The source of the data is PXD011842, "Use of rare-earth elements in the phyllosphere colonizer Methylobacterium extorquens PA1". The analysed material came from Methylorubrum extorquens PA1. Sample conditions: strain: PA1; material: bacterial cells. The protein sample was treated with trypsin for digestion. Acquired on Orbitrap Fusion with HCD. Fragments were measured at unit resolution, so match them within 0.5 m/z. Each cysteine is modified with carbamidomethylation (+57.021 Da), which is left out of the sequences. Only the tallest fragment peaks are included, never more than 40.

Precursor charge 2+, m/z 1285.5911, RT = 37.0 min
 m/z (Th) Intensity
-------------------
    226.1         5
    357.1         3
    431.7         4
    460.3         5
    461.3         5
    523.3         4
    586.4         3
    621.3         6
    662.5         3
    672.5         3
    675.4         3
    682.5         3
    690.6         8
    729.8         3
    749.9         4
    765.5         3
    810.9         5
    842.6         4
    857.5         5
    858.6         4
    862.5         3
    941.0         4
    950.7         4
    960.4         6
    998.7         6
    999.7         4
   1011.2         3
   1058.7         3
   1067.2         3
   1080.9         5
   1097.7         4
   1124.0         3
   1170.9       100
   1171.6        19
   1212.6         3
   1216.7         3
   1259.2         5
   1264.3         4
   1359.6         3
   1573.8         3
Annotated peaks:
- y(5), 586.4
- y(9), 998.7
- y(11), 1212.6
- y(19)++, 941.0
- y(23)++, 1170.9
- b(6), 690.6
- b(8), 858.6
- b(10), 1058.7
- b(6)-H2O, 672.5
- a(6), 662.5
- y(9) 13C, 999.7
Match: TEPPQHPATVGAGDDVPEGENPEAR (90%)
PTMs: none
Formula: C107H164N32O42
Calculated mass: 2569.1681 Da
Error: -0.2 ppm
Intensity explained: 53%
Cleavages seen: 7 of 24
From protein: NADH-quinone oxidoreductase, E subunit (Mchl_1210, B7KQ62)
Taxon: Methylorubrum extorquens
Measured neutral mass: 2569.168 Da